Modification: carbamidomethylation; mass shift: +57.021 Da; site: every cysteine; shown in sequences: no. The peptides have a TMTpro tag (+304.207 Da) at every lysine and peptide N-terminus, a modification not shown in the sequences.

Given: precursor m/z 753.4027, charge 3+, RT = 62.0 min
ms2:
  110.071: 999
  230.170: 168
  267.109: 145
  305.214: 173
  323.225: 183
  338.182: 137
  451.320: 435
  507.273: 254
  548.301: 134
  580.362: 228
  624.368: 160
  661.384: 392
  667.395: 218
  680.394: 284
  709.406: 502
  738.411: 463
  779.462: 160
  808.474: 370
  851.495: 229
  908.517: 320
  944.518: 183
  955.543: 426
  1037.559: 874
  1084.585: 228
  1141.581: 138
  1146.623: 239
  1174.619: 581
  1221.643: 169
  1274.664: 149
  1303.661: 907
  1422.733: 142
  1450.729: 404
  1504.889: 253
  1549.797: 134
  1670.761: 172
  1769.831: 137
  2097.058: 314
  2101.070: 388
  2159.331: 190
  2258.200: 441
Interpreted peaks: y1 +K at 451.320, y2 +E at 580.362, y3 +E at 709.406, y4 +V at 808.474, y5 +F at 955.543, y6 +E at 1084.585, y7 +H at 1221.643, b3 +TFA at 624.368, b4 +N at 738.411, b5 +L at 851.495, b6 +G at 908.517, b7 +E at 1037.559, b8 +H at 1174.619, b9 +E at 1303.661, b10 +F at 1450.729, b11 +V at 1549.797, a8 at 1146.623, a10 at 1422.733, p at 2258.200, internal EH at 267.109, imm H at 110.071, tag ion at 305.214
Possible identities:
1) TFANLGEHEFVEEK, probability 99%
Modified residues: only the fixed ones | Elemental formula: C90[13C]14H158N20[15N]4O31 | Monoisotopic mass: 2257.1876 Da | Precursor error: -0.6 ppm | Intensity explained: 69% | Cleavages seen: 11 of 13 | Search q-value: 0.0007 | Measured neutral mass: 2257.186 Da | Residues the ladder does not order: T1-A3

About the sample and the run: The material is from Rattus norvegicus. Recorded for this sample: material: hippocampus; time: aged (70 weeks old at start); tmt mix: ethanol gavage and water gavage rats; fraction: 20. Enzymatic digestion was performed using trypsin. Recorded on Q Exactive HF.